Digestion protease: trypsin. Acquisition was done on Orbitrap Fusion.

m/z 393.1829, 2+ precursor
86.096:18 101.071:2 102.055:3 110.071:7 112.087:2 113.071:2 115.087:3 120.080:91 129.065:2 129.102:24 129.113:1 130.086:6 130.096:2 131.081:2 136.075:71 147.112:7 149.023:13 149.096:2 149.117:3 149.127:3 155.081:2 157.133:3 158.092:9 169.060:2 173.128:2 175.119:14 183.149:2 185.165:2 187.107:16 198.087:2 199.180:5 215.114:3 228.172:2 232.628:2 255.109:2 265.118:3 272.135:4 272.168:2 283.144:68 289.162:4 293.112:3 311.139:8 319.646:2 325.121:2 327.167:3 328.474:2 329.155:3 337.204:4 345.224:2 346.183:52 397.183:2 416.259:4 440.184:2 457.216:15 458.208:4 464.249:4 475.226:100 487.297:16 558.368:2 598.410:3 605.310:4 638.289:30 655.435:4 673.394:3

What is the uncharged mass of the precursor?
Multiplying (m/z − 1.00728) by 2 gives a neutral mass of 784.351 Da.

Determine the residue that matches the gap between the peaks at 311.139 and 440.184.
The peaks are 129.045 apart, matching glutamate (E) with residue mass 129.043.

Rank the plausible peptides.
* FYEGGGR 99%

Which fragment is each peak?
ion	m/z
immonium E	102.055
immonium R-NH3	112.087
immonium F	120.080
immonium R	129.113
immonium Y	136.075
y(1)-NH3	158.092
y(1)	175.119
y(2)-NH3	215.114
int. YE-CO	265.118
y(3)-NH3	272.135
a(2)	283.144
y(3)	289.162
int. YE	293.112
b(2)	311.139
y(6)++	319.646
y(4)-NH3	329.155
y(4)	346.183
b(3)	440.184
y(5)-H2O	457.216
y(5)	475.226
y(6)	638.289

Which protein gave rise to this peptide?
V-type ATP synthase subunit I (GPL26_23845, A0AA41FJH9, Enterocloster citroniae), residues 647 to 653; the same sequence is also encoded elsewhere (other genes: 3).

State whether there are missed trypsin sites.
Missed cleavages: none.